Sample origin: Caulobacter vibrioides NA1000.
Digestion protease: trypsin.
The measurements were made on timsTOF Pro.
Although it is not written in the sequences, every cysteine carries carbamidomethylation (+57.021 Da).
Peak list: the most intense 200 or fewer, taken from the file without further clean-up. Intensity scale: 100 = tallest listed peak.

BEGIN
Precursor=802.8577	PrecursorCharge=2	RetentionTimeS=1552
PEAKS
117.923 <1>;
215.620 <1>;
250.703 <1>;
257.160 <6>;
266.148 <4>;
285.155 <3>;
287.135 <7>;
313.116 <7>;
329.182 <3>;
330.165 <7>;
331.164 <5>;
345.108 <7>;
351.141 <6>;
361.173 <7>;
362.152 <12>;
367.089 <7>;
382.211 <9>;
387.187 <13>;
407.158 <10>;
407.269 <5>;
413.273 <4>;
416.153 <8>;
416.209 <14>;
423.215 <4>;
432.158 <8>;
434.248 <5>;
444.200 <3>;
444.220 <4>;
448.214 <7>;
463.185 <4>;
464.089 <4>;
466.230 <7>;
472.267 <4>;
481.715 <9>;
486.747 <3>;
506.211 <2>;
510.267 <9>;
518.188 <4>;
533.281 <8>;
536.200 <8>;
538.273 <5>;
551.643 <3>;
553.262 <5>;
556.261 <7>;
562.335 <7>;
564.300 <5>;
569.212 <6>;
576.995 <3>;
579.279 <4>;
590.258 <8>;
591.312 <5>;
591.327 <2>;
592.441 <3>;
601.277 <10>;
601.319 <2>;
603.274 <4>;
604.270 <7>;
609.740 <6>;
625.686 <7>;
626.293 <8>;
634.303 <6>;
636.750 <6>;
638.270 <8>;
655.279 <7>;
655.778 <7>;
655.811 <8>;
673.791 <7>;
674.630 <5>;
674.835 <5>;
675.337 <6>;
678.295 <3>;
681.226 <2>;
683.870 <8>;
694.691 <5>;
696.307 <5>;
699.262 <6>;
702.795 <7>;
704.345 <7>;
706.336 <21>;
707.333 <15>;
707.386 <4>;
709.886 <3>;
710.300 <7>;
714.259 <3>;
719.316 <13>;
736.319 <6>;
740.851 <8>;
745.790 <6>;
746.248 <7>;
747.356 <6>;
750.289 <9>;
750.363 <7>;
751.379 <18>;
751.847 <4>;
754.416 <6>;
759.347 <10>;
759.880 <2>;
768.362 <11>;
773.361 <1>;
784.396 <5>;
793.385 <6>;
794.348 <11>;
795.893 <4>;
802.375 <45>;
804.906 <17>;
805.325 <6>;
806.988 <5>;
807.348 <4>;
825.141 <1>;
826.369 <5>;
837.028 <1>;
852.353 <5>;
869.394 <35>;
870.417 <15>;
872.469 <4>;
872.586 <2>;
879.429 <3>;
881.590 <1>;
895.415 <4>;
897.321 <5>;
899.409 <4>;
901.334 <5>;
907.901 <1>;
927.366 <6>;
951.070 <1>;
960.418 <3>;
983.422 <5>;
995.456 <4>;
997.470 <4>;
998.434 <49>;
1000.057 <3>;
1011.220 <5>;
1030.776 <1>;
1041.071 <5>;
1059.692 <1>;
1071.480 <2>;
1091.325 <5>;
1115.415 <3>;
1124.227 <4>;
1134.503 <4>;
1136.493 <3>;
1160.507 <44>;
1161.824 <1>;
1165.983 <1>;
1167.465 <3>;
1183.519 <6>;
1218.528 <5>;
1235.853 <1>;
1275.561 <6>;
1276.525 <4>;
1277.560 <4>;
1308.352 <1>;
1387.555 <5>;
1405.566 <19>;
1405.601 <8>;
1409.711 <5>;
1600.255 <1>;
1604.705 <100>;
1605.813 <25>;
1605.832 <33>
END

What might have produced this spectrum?
#1 SLEGGYEYDTDTVR [almost certain]

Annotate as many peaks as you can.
{"257.160": "y_2-NH3+", "330.165": "b_3+", "387.187": "b_4+", "444.200": "b_5+", "591.312": "y_5+", "638.270": "y_11++", "702.795": "y_12++", "706.336": "y_6+", "707.333": "y_6+ 13C", "736.319": "b_7+", "759.347": "y_13++", "794.348": "prec-NH3++", "869.394": "y_7+", "998.434": "y_8+", "1218.528": "y_10+", "1275.561": "y_11+", "1387.555": "y_12-NH3+", "1604.705": "prec+"}

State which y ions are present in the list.
y5, y6, y7, y8, y10, y11, y12 and y13.